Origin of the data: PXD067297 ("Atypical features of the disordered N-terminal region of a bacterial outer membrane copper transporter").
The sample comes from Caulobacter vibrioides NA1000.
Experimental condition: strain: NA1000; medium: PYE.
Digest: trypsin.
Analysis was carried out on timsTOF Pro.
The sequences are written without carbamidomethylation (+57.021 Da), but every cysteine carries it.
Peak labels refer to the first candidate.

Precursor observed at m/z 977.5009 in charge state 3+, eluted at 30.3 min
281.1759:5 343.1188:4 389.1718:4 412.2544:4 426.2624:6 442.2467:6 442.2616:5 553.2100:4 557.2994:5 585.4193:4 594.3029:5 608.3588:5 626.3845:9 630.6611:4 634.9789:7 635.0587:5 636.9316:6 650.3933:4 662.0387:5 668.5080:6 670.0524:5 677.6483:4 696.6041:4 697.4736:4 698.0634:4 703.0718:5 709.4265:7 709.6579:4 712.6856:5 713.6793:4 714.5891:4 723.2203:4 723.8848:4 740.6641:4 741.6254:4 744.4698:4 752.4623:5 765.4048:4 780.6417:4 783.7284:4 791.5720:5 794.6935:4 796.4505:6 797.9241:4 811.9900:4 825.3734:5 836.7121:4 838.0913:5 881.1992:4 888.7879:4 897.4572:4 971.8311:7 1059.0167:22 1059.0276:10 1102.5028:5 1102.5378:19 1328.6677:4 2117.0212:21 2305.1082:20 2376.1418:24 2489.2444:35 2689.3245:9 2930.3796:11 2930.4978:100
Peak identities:
b4	442.2616
b6	626.3845
b7-H2O	709.4265
b8-H2O	796.4505
parent-NH3^3	971.8311
y21^2	1059.0167
y22^2	1102.5378
b26^2	1328.6677
y21	2117.0212
y23	2305.1082
y24	2376.1418
y25	2489.2444
y27	2689.3245
parent	2930.4978
Ranked matches: {"LQTVIATSPENPAGDPNIRPQQAGEAAGK": "90%"}
Mods: none; Molecular formula: C124H204N38O44; Theoretical neutral mass: 2929.4894 Da; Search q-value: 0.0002; Source protein: Uncharacterized protein (CCNA_02197, A0A0H3C8G3); Location: 23-51; Protein's organism: Caulobacter vibrioides; Order not fixed by the main ion series: L1-Q2, T3-V4, P9-A26, A27-K29